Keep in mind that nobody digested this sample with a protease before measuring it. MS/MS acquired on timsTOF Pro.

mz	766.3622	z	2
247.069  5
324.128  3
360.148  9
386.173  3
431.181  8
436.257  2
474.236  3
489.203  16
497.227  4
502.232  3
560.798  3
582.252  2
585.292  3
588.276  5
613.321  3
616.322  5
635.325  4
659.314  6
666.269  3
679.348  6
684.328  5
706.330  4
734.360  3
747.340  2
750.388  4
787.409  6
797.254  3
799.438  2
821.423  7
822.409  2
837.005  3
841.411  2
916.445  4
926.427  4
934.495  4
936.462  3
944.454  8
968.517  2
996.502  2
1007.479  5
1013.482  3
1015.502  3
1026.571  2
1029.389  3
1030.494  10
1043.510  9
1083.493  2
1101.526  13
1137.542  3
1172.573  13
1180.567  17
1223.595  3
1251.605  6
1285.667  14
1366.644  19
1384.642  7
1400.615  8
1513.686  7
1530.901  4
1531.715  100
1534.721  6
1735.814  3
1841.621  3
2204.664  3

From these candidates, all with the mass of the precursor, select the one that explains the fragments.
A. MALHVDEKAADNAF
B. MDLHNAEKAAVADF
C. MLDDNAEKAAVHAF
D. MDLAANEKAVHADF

Answer: D

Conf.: secure, 99%
Marked peaks: 324.128 int(HAD), 474.236 a5, 489.203 y4, 502.232 b5, 588.276 y5, 659.314 y6, 787.409 y7, 916.445 y8, 926.427 b9-H2O, 944.454 b9, 1013.482 y9-NH3, 1030.494 y9, 1043.510 b10, 1101.526 y10, 1172.573 y11, 1180.567 b11, 1251.605 b12, 1285.667 y12, 1366.644 b13, 1531.715 precursor